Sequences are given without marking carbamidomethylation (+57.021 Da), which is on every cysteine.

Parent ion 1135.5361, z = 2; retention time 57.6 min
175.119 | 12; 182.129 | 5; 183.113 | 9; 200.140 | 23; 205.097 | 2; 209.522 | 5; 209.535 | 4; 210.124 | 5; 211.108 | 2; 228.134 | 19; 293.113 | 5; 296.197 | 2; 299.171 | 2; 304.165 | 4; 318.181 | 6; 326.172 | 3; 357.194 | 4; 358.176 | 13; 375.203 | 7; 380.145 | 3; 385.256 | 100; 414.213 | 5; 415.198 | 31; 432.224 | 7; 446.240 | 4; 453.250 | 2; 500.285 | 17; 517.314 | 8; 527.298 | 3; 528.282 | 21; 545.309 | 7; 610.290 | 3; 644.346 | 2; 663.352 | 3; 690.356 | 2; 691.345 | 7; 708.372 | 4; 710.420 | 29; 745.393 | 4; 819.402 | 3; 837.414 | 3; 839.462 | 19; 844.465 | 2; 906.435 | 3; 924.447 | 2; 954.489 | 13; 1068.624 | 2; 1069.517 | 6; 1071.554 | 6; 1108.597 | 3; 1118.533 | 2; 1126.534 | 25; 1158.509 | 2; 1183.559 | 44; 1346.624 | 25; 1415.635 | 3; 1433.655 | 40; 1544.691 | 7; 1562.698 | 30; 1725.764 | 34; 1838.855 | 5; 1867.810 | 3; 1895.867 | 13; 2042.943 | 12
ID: QVFGLYESYGGDDEPIDPLR (prob. 0.99)
Modifications: none | Formula: C102H148N24O35 | Share of listed intensity explained: 91% | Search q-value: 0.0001 | Species: Synechocystis sp. | Order taken from the database: Q1-V2, P15-I16, P18-L19
Annotated peaks: 175.119 = y1, 200.140 = a2, 205.097 = internal FG, 210.124 = b2-H2O, 211.108 = b2-NH3, 228.134 = b2, 293.113 = internal YE, 304.165 = internal VFG, 318.181 = internal FGL, 326.172 = internal PID, 357.194 = b3-H2O, 358.176 = b3-NH3, 375.203 = b3, 380.145 = internal YES, 385.256 = y3, 414.213 = b4-H2O, 415.198 = b4-NH3, 432.224 = b4, 500.285 = y4, 517.314 = a5, 527.298 = b5-H2O, 528.282 = b5-NH3, 545.309 = b5, 690.356 = b6-H2O, 691.345 = b6-NH3, 708.372 = b6, 710.420 = y6, 819.402 = b7-H2O, 837.414 = b7, 839.462 = y7, 906.435 = b8-H2O, 924.447 = b8, 954.489 = y8, 1069.517 = y9, 1126.534 = y10, 1183.559 = y11, 1346.624 = y12, 1415.635 = y13-H2O, 1433.655 = y13, 1544.691 = y14-H2O, 1562.698 = y14, 1725.764 = y15, 1838.855 = y16, 1867.810 = b17-H2O, 1895.867 = y17, 2042.943 = y18

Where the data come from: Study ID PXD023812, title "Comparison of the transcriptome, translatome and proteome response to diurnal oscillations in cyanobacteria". The biological material was derived from Synechocystis sp. PCC 6803 substr. GT-I. The sample: strain: PCC 6803 substrain GT-I; material: cells; medium: BG-11; setting: turbidostat photobioreactor, artificial day-night light regime, 7% CO2. Enzymatic digestion was performed using trypsin. Spectra from Q Exactive HF, fragmentation method HCD.